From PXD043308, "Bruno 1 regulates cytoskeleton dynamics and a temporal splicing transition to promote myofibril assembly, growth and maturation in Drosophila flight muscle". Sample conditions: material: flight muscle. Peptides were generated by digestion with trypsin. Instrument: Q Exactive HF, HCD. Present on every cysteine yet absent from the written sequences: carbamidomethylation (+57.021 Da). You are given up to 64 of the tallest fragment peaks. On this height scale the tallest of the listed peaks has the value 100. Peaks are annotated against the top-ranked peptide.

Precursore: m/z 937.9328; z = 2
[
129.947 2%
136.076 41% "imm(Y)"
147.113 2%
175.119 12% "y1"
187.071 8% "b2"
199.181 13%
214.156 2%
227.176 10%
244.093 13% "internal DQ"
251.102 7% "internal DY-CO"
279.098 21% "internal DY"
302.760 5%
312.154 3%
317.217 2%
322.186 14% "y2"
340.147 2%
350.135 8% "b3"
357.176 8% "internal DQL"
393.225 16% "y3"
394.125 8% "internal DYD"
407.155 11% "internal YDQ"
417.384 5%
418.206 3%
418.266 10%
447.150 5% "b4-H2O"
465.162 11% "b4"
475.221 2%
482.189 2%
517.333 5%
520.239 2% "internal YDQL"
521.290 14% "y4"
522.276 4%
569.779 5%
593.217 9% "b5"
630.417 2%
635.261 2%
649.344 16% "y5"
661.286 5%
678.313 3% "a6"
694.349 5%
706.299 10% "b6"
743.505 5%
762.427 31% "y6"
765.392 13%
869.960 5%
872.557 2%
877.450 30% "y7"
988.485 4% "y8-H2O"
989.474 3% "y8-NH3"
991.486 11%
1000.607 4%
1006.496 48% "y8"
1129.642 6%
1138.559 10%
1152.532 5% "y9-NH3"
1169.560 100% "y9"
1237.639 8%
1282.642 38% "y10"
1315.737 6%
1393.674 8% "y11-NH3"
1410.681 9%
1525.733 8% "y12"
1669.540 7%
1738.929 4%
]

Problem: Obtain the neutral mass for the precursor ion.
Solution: The m/z less the proton mass (1.00728), all multiplied by 2, is 1873.851 Da.

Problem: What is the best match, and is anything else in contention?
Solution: ADYDQLYEDLQQAFR
Posterior probability: 99%
Probably mixed in: TAAIHAEAPEFVQMSVEQEILVTGIK (3+, m/z 937.83): y1 147.113, y3 317.217, y4 418.266, y5 517.333, y6 630.417, b7 694.349, y7 743.505, b8 765.392, b10 991.486, y9 1000.607, y10 1129.642, b11 1138.559